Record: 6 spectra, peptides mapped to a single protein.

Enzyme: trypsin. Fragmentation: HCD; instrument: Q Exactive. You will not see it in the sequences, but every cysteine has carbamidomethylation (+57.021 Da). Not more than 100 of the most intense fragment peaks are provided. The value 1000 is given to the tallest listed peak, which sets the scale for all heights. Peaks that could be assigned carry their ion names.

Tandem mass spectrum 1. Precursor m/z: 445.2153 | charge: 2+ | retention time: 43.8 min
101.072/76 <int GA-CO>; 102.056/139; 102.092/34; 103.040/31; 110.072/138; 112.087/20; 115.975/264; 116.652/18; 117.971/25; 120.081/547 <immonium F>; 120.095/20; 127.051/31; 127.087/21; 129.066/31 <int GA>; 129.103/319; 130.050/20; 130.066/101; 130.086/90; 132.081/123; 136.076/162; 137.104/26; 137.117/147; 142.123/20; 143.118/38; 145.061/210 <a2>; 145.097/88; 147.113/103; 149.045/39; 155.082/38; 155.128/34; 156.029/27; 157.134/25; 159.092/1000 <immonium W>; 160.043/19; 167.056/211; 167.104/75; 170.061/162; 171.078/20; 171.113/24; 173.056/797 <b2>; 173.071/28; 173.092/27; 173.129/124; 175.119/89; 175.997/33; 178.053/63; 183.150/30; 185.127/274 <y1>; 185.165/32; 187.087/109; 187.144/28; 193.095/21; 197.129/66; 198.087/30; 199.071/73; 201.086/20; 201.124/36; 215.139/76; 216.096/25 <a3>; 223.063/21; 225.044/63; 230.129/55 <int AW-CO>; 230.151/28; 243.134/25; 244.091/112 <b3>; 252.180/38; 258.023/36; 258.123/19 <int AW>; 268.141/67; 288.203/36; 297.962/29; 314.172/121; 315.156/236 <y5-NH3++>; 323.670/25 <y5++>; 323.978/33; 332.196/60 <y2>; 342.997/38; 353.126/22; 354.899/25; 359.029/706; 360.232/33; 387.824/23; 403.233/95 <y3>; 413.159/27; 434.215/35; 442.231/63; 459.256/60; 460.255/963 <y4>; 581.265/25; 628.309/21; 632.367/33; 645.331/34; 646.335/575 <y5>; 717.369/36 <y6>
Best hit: DGAWGAFR[Label:13C(6)15N(4)]
Assignment confidence: confident

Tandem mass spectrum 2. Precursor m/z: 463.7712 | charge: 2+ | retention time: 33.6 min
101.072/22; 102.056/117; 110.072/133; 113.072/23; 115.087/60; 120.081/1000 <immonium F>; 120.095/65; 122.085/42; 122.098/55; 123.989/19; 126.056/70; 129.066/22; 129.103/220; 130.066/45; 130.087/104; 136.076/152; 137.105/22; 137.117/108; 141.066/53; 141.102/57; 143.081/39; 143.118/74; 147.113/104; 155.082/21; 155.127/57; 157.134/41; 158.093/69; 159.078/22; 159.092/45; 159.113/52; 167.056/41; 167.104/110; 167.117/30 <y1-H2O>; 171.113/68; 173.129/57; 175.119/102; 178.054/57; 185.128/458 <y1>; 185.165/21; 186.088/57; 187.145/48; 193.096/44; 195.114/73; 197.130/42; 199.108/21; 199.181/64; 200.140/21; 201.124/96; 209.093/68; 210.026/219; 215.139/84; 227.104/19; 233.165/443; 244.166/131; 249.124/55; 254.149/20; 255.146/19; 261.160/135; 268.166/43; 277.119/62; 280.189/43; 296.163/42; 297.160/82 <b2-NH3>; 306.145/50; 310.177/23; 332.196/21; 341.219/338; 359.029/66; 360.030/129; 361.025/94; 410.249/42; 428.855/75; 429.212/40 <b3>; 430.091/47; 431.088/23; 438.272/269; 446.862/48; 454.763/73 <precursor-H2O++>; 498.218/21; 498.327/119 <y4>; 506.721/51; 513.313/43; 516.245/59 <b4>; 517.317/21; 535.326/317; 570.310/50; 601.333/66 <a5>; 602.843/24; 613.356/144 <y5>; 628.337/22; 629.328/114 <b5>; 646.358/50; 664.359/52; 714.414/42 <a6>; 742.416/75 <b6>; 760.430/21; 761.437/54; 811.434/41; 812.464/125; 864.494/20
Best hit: FR[Label:13C(6)15N(4)]DSILR[Label:13C(6)15N(4)]
Assignment confidence: confident

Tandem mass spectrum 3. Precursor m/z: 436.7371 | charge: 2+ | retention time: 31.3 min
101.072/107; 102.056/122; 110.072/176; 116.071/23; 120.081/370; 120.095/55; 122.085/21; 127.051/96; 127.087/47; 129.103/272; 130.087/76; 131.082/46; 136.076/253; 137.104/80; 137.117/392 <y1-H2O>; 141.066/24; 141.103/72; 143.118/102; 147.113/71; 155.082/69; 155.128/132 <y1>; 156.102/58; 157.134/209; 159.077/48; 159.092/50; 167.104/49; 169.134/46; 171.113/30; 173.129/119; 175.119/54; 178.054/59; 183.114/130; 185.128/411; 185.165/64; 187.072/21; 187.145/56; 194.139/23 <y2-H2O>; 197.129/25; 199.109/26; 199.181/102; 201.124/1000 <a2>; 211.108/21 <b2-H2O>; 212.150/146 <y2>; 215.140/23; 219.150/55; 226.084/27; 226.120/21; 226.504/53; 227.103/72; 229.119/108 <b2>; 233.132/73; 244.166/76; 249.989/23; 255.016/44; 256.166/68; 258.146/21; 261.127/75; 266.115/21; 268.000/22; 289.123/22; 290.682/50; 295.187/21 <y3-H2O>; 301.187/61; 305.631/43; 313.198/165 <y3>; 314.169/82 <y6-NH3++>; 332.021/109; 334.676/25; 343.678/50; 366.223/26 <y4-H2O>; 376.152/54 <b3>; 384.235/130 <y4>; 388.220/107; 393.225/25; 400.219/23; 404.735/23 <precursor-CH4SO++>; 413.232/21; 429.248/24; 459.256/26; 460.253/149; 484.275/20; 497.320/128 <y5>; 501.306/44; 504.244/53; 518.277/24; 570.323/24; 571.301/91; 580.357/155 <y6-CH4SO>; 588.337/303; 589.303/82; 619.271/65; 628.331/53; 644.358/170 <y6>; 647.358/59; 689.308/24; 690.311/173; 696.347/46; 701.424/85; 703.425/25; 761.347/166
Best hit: DIM[Oxidation]LATGK[Label:13C(6)15N(2)]
Assignment confidence: confident

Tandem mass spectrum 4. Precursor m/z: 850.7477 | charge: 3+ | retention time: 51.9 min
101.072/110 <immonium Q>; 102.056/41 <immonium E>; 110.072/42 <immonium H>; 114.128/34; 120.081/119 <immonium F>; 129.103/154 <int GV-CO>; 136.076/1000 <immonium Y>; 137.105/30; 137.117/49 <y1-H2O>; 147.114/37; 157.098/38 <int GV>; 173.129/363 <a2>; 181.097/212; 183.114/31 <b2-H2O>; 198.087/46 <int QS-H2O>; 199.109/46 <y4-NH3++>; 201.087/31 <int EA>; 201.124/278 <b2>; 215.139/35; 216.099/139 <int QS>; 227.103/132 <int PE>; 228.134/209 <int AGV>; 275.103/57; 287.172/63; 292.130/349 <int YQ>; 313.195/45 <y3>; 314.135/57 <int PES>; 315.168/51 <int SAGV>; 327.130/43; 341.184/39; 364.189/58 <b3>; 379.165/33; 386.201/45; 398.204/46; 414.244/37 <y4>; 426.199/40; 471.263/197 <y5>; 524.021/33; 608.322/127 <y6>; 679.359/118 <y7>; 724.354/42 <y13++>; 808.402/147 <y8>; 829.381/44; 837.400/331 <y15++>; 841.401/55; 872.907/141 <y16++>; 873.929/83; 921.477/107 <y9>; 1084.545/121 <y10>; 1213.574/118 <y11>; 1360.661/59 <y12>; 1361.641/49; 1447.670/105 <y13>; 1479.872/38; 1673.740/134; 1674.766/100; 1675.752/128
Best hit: SLYQSAGVAPESFEYIEAHGTGTK[Label:13C(6)15N(2)]
Assignment confidence: confident

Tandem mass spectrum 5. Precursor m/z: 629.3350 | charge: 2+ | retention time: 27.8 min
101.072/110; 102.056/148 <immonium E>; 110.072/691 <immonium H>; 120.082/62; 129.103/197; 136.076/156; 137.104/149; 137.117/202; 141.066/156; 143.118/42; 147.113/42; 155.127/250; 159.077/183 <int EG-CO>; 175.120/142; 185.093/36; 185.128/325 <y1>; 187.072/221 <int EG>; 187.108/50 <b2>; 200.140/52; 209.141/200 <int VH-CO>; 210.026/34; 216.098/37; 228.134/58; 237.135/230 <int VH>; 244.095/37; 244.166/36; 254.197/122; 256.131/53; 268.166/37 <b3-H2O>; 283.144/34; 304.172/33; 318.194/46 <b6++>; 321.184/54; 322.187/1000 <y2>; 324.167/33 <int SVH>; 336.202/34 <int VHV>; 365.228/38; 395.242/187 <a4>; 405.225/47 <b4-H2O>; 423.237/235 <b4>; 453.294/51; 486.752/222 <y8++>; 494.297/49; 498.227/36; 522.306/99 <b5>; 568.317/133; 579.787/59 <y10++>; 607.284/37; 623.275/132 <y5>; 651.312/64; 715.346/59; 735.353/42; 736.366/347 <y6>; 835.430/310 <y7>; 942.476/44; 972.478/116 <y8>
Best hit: VSVHVIEGDHR[Label:13C(6)15N(4)]
Assignment confidence: confident

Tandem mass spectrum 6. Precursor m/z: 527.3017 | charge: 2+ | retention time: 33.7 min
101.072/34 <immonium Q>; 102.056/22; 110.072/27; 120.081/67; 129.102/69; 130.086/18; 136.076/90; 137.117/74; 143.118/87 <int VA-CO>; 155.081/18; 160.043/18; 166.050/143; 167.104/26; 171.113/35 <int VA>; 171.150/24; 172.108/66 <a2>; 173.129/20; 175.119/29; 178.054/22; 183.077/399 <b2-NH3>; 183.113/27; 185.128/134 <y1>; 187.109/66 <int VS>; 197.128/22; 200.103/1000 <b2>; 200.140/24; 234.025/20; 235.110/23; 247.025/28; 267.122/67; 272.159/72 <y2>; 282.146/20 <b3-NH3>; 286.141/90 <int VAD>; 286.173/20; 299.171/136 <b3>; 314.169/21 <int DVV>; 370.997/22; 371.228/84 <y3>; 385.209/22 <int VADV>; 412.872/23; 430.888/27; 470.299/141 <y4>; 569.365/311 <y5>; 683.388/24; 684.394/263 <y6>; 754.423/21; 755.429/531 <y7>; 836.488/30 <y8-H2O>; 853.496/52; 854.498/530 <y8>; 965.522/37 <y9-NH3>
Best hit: AQVADVVVSR[Label:13C(6)15N(4)]
Assignment confidence: confident

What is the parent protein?
Fatty acid synthase (FASN, P49327, Homo sapiens).